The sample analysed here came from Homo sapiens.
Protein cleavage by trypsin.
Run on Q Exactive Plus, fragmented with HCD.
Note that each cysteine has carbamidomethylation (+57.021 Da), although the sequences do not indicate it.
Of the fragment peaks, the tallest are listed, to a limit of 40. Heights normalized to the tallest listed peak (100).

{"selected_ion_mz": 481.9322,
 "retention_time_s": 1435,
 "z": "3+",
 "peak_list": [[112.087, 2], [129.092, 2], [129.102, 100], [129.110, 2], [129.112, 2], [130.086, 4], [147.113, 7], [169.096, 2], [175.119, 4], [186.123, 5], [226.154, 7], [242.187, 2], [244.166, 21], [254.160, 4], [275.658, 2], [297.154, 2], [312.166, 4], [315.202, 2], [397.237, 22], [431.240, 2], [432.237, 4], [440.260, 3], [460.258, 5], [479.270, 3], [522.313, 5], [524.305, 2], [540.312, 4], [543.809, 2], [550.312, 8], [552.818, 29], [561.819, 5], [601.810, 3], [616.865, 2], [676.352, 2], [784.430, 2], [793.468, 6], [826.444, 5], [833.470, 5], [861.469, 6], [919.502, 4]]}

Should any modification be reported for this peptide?
Yes, this peptide has phosphorylation on S6.

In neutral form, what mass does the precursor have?
That works out to 1442.775 Da: (m/z − 1.00728) × 3.

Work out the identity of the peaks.
147.11 (y1 +K), 244.17 (y2 +P), 315.20 (y3 +A), 540.31 (y5 +PQ), 793.47 (y7 +PR), 397.24 (y7(2+)), 601.81 (y11(2+)), 242.19 (b2 +LK), 129.10 (y1-18), 130.09 (y1-17), 226.15 (y2-18), 919.50 (y9-98), 460.26 (y9-98(2+)), 524.31 (y10-98(2+)), 552.82 (y11-98(2+)), 616.87 (y12-98(2+)), 297.15 (int(PQA)), 479.27 (int(PRPQ)), 550.31 (int(PRPQA)), 112.09 (immonium R-17), 129.11 (immonium R)

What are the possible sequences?
1) LKGKGS[Phospho]PRPQAPK, 99%

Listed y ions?
y1, y2, y3, y5, y7 and y11.

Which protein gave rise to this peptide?
Nucleolar and coiled-body phosphoprotein 1 (NOLC1, Q14978), residues 533 to 545.